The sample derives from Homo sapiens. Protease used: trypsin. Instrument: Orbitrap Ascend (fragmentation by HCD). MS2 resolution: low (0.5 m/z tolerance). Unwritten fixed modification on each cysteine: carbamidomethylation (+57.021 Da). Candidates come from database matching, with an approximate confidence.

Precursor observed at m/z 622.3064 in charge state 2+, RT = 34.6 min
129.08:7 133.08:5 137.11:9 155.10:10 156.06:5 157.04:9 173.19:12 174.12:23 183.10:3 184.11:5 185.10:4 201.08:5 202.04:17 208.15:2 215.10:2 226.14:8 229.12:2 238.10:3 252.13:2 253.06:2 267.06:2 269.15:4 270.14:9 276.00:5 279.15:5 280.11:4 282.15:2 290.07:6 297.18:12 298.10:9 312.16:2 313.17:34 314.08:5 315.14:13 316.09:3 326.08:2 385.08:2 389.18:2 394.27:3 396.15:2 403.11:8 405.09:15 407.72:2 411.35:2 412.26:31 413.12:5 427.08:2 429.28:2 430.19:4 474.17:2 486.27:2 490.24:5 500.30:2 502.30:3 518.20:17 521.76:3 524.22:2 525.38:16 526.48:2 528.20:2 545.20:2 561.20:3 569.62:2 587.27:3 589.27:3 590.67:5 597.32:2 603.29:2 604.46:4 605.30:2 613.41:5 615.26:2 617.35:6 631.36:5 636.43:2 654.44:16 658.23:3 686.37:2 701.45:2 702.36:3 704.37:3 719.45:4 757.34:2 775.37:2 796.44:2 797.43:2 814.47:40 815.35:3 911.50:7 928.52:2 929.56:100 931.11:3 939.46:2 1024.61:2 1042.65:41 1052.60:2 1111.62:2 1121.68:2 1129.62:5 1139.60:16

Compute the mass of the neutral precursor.
1242.598 Da, which is the difference m/z − 1.00728 multiplied by 2.

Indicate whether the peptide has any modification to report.
Yes, namely a heavy SILAC label on K11.

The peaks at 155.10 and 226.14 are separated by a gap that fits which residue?
The separation is 71.04, consistent with alanine (A) at residue mass 71.04.

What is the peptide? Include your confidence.
NSLDCEIVSAK[+8.0142] (prob. 99%)

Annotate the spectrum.
929.56 y8, 1042.65 y9, 814.47 y7, 313.17 y3, 412.26 y4, 174.12 a2, 202.04 b2, 525.38 y5, 654.44 y6, 315.14 b3, 297.18 b3-H2O, 155.10 y1, 137.11 y1-H2O, 226.14 y2, 911.50 y8-H2O, 1129.62 y10, 184.11 b2-H2O, 430.19 b4, 521.76 y9(2+), 394.27 y4-H2O, 208.15 y2-H2O, 796.44 y7-H2O, 1111.62 y10-H2O, 636.43 y6-H2O, 526.48 y5 M+1

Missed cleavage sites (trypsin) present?
There are none.

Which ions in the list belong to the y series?
y1, y2, y3, y4, y5, y6, y7, y8, y9 and y10.

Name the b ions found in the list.
b2, b3 and b4.